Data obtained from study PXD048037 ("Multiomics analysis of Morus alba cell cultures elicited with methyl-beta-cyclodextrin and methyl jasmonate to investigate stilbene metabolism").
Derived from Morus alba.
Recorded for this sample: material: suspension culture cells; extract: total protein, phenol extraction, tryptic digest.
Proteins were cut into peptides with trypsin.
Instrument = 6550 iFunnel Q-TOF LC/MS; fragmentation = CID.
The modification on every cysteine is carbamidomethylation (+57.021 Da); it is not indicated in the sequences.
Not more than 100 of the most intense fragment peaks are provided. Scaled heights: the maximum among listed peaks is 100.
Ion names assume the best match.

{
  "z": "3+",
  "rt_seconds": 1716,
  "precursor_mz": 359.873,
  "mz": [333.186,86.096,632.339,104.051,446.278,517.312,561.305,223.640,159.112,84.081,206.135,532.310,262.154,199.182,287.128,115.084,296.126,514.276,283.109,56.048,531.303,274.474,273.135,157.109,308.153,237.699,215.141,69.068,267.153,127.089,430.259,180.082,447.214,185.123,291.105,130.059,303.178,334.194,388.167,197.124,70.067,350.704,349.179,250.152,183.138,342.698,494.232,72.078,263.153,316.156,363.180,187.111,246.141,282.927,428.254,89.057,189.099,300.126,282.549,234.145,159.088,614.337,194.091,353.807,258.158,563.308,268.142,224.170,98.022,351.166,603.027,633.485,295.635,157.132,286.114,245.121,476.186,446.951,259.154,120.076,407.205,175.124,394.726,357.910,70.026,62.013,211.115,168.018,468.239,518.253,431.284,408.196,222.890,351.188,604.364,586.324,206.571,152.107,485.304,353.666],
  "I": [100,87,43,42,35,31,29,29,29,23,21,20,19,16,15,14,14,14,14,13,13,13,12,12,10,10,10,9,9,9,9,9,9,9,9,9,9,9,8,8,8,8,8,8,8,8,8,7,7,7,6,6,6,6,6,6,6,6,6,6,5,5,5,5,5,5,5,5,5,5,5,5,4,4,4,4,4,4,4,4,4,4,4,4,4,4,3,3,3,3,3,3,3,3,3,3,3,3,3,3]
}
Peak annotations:
- y2 +SR, 262.154
- y3 +A, 333.186
- y4 +I, 446.278
- y4++, 223.640
- y5 +A, 517.312
- y5++, 259.154
- b4, 430.259
- b5 +M, 561.305
- b6 +A, 632.339
- y1-H2O, 157.109
- y2-NH3, 245.121
- y3-NH3, 316.156
- y4-H2O, 428.254
- y5-H2O++, 250.152
- b6-H2O, 614.337
- Imm-K-NH3, 84.081
- Imm-L/I, 86.096
- Imm-M, 104.051
Rank 1: KITSMAIASR (prob. 0.80)
Precursor neutral mass: 1076.597 Da